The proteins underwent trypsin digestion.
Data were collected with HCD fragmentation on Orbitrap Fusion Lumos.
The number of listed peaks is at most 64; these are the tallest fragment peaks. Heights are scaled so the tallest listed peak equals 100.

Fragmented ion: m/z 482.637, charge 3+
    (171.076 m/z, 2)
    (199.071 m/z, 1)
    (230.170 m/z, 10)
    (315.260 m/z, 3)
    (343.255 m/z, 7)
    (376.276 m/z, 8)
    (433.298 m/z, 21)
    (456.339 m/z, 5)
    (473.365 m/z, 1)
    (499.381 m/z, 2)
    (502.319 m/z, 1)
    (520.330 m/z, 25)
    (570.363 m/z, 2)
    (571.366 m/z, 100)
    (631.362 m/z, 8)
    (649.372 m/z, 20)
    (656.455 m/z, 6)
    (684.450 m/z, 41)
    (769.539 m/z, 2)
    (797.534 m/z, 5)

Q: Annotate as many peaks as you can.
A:
y1: 376.276
y2: 433.298
y3: 520.330
y4: 649.372
b1: 343.255
b2: 456.339
b3: 571.366
b4: 684.450
b5: 797.534
y3-H2O: 502.319
y4-H2O: 631.362
a1: 315.260
a4: 656.455
a5: 769.539
tag ion: 230.170

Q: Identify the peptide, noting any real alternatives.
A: (tmt)-ILDLIESGK(tmt)
Confidence: 99%
Other possibilities: none close

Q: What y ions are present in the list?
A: y1, y2, y3 and y4.

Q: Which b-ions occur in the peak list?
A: b1, b2, b3, b4 and b5.

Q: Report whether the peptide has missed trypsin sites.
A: None were missed.